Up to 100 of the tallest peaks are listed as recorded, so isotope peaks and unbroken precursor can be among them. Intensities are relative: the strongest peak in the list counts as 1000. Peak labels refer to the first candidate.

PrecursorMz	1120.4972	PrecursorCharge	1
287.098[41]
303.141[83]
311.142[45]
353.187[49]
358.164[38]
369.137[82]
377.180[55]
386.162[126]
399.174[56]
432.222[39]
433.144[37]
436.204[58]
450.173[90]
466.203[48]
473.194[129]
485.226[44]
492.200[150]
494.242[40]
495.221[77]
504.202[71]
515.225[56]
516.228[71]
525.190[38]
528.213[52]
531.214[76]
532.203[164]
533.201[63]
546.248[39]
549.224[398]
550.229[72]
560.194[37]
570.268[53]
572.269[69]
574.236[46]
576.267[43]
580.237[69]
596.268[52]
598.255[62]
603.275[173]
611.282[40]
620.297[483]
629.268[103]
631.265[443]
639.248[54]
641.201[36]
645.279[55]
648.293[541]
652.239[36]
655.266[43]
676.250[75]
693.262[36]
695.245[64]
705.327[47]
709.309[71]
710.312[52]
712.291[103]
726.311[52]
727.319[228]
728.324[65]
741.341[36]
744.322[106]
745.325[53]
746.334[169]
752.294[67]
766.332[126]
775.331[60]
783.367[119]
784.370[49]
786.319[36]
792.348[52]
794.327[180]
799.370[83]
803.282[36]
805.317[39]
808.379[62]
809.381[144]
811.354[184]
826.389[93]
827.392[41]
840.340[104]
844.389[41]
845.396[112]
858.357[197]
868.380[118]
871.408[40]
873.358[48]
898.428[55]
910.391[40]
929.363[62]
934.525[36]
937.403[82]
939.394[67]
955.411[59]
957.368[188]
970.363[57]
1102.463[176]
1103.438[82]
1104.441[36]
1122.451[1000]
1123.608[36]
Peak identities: 473.194 -> y4, 572.269 -> y5, 744.322 -> y7, 858.357 -> y8, 377.180 -> b3, 492.200 -> b4, 549.224 -> b5, 648.293 -> b6, 811.354 -> b7, 868.380 -> b8, 955.411 -> b9, 611.282 -> y6-H2O, 726.311 -> y7-H2O, 840.340 -> y8-H2O, 939.394 -> y9-H2O, 531.214 -> b5-H2O, 532.203 -> b5-NH3, 631.265 -> b6-NH3, 794.327 -> b7-NH3, 937.403 -> b9-H2O, 620.297 -> a6, 783.367 -> a7, 1102.463 -> parent-H2O, 1103.438 -> parent-NH3, 287.098 -> internal-NDG, 386.162 -> internal-VNDG, 533.201 -> b5-NH3 iso1, 550.229 -> b5 iso1, 745.325 -> y7 iso1, 784.370 -> a7 iso1, 1104.441 -> parent-NH3 iso1
Assignment: YVNDGVYGSF
Probability correct: 99%
Close rivals: none found
Mods: none
Molecular formula: C52H69N11O17
Monoisotopic mass: 1119.4873 Da
Error: +2.4 ppm
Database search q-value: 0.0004
Protein: Ornithine decarboxylase (ODC1, P11926)
Location: 317-326
Species: Homo sapiens
Measured neutral mass: 1119.490 Da
Order not fixed by the main ion series: Y1-V2

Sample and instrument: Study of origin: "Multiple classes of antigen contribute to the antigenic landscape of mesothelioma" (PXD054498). Source organism: Homo sapiens. Conditions of this sample: material: pleural effusion cells; clinical group: epithelioid malignant pleural mesothelioma; extract: HLA class I peptides (W6/32 immunoprecipitation). The peptides were analyzed without enzymatic digestion. Instrument for these spectra: Bruker Daltonics timsTOF series.